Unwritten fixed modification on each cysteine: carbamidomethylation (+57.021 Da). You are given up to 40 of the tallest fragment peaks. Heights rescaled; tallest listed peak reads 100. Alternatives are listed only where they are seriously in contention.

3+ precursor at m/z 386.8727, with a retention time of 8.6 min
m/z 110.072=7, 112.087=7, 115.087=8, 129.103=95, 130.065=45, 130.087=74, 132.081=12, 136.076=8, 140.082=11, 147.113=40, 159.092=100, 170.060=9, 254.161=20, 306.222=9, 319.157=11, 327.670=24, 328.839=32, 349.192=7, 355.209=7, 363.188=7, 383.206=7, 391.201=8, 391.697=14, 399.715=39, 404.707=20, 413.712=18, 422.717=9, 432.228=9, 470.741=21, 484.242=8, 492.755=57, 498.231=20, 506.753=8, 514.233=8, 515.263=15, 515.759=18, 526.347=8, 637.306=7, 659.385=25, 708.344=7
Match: PREDRATWK
ID confidence: 0.99
Runners-up: none close
PTMs: none; Formula: C50H79N17O15; Precursor mass error: +1.8 ppm; Bond coverage: 7 of 8; Protein: Large ribosomal subunit protein uL10 (Rplp0, P14869); Measured neutral mass: 1157.596 Da; Order not fixed by the main ion series: P1-R2
Interpreted peaks: 147.11 -> y1, 254.16 -> b2, 383.21 -> b3, 498.23 -> b4, 327.67 -> b5++, 363.19 -> b6++, 413.71 -> b7++, 506.75 -> b8++, 129.10 -> y1-H2O, 130.09 -> y1-NH3, 637.31 -> b5-NH3, 319.16 -> b5-NH3++, 708.34 -> b6-NH3, 404.71 -> b7-H2O++, 355.21 -> a3, 112.09 -> imm R-NH3, 159.09 -> imm W

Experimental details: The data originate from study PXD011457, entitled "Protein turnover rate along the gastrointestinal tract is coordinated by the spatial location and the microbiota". The biological source of the sample is Mus musculus. Recorded for this sample: fraction: SAX fraction pH 11. Cleaved with trypsin. Precursor fragmentation: HCD.